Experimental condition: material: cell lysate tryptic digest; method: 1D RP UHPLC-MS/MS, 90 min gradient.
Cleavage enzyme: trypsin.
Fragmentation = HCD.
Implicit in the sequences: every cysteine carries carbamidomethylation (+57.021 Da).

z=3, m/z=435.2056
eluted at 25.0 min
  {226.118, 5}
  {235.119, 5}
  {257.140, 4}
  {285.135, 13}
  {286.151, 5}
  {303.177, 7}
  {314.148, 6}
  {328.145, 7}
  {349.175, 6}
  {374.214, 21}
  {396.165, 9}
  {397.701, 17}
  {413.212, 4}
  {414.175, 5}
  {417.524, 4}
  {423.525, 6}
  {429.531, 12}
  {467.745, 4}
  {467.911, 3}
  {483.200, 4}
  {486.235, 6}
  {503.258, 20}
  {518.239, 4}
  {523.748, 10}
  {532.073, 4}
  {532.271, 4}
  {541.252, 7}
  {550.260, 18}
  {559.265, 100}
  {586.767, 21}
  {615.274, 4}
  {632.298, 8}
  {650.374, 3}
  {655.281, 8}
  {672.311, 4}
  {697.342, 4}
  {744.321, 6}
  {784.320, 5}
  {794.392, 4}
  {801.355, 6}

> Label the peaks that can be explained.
{"286.151": "y2-NH3", "303.177": "y2", "328.145": "b5-NH3 2+", "374.214": "y3", "429.531": "prec-NH3 3+", "486.235": "y4-NH3", "503.258": "y4", "523.748": "y8 2+", "550.260": "y9-H2O 2+", "559.265": "y9 2+", "615.274": "y5-NH3", "632.298": "y5", "655.281": "b5-NH3", "672.311": "b5", "744.321": "y6-NH3", "784.320": "b6-NH3", "801.355": "b6"}

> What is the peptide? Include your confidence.
WAREEEEAQR, near certain